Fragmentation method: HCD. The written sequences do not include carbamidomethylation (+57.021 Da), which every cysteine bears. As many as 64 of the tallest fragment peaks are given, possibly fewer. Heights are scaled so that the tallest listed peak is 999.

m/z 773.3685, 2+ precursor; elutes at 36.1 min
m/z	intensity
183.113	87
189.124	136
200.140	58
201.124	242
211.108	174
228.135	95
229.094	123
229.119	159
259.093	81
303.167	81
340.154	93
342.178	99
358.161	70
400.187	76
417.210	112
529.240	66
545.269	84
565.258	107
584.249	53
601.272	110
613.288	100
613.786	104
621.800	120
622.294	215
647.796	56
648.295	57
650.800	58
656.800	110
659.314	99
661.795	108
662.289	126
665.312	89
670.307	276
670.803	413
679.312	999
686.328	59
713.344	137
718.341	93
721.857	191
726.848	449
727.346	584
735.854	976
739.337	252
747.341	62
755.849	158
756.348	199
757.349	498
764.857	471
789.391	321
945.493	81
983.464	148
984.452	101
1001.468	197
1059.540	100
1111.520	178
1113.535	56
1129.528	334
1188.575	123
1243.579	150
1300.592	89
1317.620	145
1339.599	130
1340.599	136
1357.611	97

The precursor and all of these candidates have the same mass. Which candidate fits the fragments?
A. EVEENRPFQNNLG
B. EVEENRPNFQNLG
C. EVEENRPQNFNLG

(A)
Compare the matched b and y ions: 20 for A, 16 for B and 16 for C.

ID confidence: confident, 99%
Peaks accounted for:
- 189.124: y2
- 200.140: NL-CO internal
- 201.124: a2
- 211.108: b2-H2O
- 228.135: NL internal
- 229.094: NN internal
- 229.119: b2
- 259.093: EE internal
- 303.167: y3
- 340.154: b3-H2O
- 342.178: NNL internal
- 358.161: b3
- 400.187: y4-NH3
- 417.210: y4
- 529.240: EENR internal
- 545.269: y5
- 601.272: PFQNN internal
- 613.288: b10-H2O++
- 613.786: b10-H2O++ M+1
- 622.294: b10++
- 650.800: y11-NH3++
- 659.314: y11++
- 670.307: b11-H2O++
- 670.803: b11-NH3++
- 679.312: b11++
- 726.848: b12-H2O++
- 727.346: b12-NH3++
- 735.854: b12++
- 739.337: b6-H2O
- 757.349: b6
- 764.857: precursor-NH3++
- 789.391: y7
- 945.493: y8
- 983.464: b8-H2O
- 984.452: b8-NH3
- 1001.468: b8
- 1059.540: y9
- 1111.520: b9-H2O
- 1129.528: b9
- 1188.575: y10
- 1243.579: b10
- 1300.592: y11-NH3
- 1317.620: y11
- 1339.599: b11-H2O
- 1340.599: b11-NH3
- 1357.611: b11